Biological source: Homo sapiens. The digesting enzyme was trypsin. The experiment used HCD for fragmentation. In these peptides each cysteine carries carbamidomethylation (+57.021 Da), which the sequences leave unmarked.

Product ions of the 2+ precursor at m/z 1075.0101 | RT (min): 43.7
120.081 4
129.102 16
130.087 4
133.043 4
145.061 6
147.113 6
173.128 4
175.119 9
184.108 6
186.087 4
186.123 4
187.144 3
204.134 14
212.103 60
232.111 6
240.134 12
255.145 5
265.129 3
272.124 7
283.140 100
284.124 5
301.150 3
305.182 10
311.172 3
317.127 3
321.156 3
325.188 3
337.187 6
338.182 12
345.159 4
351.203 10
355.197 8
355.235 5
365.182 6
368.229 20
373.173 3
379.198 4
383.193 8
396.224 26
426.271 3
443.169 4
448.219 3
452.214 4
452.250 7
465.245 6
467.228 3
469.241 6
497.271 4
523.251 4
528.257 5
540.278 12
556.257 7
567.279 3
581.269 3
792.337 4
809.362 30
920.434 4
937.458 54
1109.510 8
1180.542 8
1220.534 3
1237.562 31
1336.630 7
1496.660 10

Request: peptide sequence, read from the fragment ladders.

The precursor ion at m/z 1075.0101 carries charge 2+, so its neutral mass is 2148.006 Da.

y series read C-terminus first; origin at water plus a proton (19.018):
y1 175.119: +156.101 = R
y2 338.182: +163.063 = Y
y3 467.228: +129.046 = E
y4 581.269: +114.041 = N
y6 809.362: +228.093 = a gap that fits D + L/I, or E + V, or M + P, or N + N (order open)
y7 937.458: +128.096 = K
y9 1109.510: +172.052 = a gap that fits D + G (order open)
y10 1180.542: +71.032 = A
y11 1237.562: +57.020 = G
y12 1336.630: +99.068 = V
y13 1496.660: +160.030 = C(+57.02)
Last y ion to MH+: 652.35 = a gap, not read here

b ladder, read from the N-terminal end, beginning with a proton (1.007):
b 145.061: +144.054 = a gap that fits G + S (order open)
b 355.197: +210.136 = a gap that fits L/I + P (order open)
b 469.241: +114.044 = N
b 540.278: +71.037 = A

Given the precursor mass, the b ion at 540.278 and the y ion at 1496.660 break bonds that are 113.08 apart: L/I

From these steps alone: (144.054 Da)(210.136 Da)NALCVGA(172.052 Da)K(228.093 Da)NEYR. L = Leu or Ile.

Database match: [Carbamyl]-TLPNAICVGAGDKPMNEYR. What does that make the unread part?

Gap 144.054 -> [Carbamyl]-T (144.053)
Gap 210.136 -> LP (210.137)
Gap 172.052 -> GD (172.048)
Gap 228.093 -> PM (228.093)
Calculated mass 2148.009 Da; observed 2148.006 Da.

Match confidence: confident, 99%
Assignments:
133.043: imm C(cam)
145.061: b1
175.119: y1
186.087: int GAG
240.134: b2-H2O
283.140: int PNA
301.150: int GDK
317.127: int CVG
321.156: y2-NH3
325.188: int LPN
337.187: b3-H2O
338.182: y2
345.159: int AIC
355.197: b3
396.224: int LPNA
452.214: b4-NH3
467.228: y3
469.241: b4
523.251: b5-NH3
540.278: b5
556.257: int PNAIC
581.269: y4
792.337: y6-NH3
809.362: y6
920.434: y7-NH3
937.458: y7
1109.510: y9
1180.542: y10
1220.534: y11-NH3
1237.562: y11
1336.630: y12
1496.660: y13